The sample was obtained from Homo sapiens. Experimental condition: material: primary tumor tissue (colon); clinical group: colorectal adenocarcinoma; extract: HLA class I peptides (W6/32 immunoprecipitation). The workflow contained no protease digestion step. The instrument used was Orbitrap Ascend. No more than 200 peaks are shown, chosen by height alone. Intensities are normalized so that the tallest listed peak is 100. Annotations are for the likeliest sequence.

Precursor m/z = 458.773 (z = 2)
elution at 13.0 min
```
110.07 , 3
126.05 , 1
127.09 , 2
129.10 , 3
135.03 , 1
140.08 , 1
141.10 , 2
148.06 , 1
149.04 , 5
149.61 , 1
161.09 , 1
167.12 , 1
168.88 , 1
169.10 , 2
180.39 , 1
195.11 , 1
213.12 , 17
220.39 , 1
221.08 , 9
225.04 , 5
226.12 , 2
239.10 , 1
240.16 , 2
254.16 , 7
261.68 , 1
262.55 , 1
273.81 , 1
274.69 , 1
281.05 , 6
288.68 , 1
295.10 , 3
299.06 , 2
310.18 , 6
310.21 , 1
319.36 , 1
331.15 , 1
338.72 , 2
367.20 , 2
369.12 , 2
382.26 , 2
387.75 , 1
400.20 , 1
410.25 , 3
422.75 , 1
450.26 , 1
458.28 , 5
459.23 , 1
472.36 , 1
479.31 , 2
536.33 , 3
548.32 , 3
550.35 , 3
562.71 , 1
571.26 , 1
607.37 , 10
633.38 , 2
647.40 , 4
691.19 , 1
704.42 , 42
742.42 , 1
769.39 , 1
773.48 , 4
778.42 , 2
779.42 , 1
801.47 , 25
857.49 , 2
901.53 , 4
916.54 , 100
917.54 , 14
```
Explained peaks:
* 213.12 = y(2) +PP
* 310.18 = y(3) +P
* 367.20 = y(4) +G
* 254.16 = b(2) +RP
* 382.26 = b(3) +K
* 479.31 = b(4) +P
* 240.16 = b(4)^2
* 550.35 = b(5) +A
* 607.37 = b(6) +G
* 704.42 = b(7) +P
* 801.47 = b(8) +P
* 195.11 = y(2)-H2O
* 773.48 = a(8)
* 450.26 = precursor-NH3^2
* 916.54 = precursor
* 226.12 = internal-PAG
* 548.32 = internal-PKPAGP
* 917.54 = precursor iso1
Plausible peptides:
* RPKPAGPPP: 0.99
Modified residues: none; Theoretical neutral mass: 915.5290 Da; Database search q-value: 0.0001; From protein: Caskin-2 (CASKIN2, Q8WXE0); Residues: 963-971; Protein's organism: Homo sapiens; Measured neutral mass: 915.531 Da; Order not fixed by the main ion series: R1-P2